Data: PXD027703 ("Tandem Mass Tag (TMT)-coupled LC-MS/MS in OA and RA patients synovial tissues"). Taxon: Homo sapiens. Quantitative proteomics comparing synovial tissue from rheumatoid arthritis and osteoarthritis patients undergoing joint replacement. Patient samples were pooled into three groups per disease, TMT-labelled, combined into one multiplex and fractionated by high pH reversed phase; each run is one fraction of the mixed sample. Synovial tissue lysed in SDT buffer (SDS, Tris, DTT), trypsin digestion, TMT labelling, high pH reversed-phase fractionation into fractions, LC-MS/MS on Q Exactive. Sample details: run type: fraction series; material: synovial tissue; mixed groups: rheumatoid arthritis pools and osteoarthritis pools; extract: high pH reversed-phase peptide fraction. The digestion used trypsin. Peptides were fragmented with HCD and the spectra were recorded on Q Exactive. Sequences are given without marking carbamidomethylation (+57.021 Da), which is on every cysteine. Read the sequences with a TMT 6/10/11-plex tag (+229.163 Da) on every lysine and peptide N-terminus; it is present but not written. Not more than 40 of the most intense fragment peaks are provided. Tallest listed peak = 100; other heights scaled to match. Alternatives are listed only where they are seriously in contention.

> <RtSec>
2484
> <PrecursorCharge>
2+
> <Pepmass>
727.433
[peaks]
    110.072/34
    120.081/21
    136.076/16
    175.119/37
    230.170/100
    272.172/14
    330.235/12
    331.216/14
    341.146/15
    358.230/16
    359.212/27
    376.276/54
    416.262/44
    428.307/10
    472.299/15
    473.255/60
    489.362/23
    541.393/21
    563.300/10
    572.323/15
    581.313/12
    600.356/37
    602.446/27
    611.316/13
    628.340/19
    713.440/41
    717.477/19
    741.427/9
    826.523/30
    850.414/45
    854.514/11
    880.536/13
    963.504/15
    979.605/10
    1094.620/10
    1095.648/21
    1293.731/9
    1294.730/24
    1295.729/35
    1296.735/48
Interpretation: ELQLIPDQLR
Chance of being right: 99%
Could also be: n/a
Modified residues: only the fixed ones
Chemical formula: C62[13C]4H113N16[15N]O19
Calculated mass: 1452.8503 Da
Intensity explained: 43%
Bonds covered: 7 of 9
Fragment annotation:
175.119,y1
416.262,y3
628.340,y5
741.427,y6
854.514,y7
1095.648,y9
359.212,b1
472.299,b2
600.356,b3
713.440,b4
826.523,b5
611.316,y5-NH3
331.216,a1
341.146,int. PDQ
230.170,cleaved tag